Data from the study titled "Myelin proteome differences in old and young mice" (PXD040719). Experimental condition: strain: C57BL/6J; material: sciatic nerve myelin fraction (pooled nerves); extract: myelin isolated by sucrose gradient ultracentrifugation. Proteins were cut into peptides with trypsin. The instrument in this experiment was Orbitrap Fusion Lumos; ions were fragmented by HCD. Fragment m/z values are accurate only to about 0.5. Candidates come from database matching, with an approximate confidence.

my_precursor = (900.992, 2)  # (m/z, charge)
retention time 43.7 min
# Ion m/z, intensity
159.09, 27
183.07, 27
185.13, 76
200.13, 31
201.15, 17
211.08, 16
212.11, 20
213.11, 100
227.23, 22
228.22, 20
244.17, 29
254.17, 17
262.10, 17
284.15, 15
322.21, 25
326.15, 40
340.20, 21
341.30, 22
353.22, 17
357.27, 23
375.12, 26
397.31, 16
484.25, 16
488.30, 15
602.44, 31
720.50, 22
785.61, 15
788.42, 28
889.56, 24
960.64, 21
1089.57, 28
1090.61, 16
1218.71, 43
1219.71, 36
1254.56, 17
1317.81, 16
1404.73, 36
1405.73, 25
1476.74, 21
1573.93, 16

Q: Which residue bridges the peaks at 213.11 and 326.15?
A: The distance between the peaks is 113.04, which fits the residue mass of leucine or isoleucine (L/I), 113.08.

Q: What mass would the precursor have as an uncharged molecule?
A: 1799.969 Da. Working: subtract the proton mass 1.00728 from the m/z, then multiply by 2.

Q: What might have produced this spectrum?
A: VLLASVEEATWNLLDK (99%)

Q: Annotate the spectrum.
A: y2+ at 262.10, y3+ at 375.12, y4+ at 488.30, y5+ at 602.44, y6+ at 788.42, y7+ at 889.56, y8+ at 960.64, y9+ at 1089.57, y10+ at 1218.71, y11+ at 1317.81, y12+ at 1404.73, b2+ at 213.11, b3+ at 326.15, b4+ at 397.31, b5+ at 484.25, y2-H2O+ at 244.17, y3-H2O+ at 357.27, a2+ at 185.13, imm W at 159.09, y9+ isotope at 1090.61, y10+ isotope at 1219.71, y12+ isotope at 1405.73

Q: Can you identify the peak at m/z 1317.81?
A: Assignment for m/z 1317.81: y11+, i.e. the last 11 residues (VEEATWNLLDK), charge 1+.

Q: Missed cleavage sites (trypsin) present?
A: There are none.

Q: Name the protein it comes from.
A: Catenin alpha-3 (Ctnna3, Q65CL1), residues 57 to 72.

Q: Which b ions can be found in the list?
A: b2, b3, b4 and b5.